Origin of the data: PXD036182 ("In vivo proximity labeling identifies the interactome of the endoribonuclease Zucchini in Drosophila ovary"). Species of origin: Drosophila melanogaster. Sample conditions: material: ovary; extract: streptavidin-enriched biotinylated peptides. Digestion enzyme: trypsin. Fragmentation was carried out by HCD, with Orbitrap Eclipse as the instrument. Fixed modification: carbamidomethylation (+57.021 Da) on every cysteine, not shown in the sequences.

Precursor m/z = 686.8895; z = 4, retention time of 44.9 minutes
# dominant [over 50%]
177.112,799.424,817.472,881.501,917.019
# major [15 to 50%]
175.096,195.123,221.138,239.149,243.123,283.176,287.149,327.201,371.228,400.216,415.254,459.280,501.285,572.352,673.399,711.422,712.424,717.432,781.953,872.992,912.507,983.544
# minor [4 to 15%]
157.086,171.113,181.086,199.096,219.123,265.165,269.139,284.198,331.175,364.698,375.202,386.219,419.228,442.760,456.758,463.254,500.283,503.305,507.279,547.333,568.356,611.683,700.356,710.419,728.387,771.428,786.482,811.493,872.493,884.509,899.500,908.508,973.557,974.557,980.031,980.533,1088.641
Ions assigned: 572.352 y6 | 673.399 y7 +T | 786.482 y8 +L | 717.432 y13²⁺ | 781.953 y14²⁺ +E | 817.472 y15²⁺ +A | 881.501 y16²⁺ +Q | 917.019 y17²⁺ +A | 611.683 y17³⁺ | 973.557 y18²⁺ +I | 171.113 b2 +VA | 568.356 b6 | 728.387 b7 +C | 364.698 b7²⁺ | 799.424 b8 +A | 400.216 b8²⁺ | 912.507 b9 +I | 456.758 b9²⁺ | 983.544 b10 +A | 980.031 b18²⁺ | 872.493 y16-H2O²⁺ | 872.992 y16-NH3²⁺ | 908.508 y17-NH3²⁺ | 771.428 a8 | 884.509 a9 | 284.198 internal LAV | 980.533 b18²⁺ M+1
What it could be:
1. VAARGLCAIAQAESLRYKLTGGLAVR (0.90)
PTMs: only the fixed ones
Theoretical neutral mass: 2743.5279 Da
Mass error: +0.3 ppm
Share of listed intensity explained: 46%
Backbone bonds with an ion: 12 of 25
Observed mass: 2743.529 Da
Residues the ladder does not order: V1-A2, A3-L6, S14-K18, G21-R26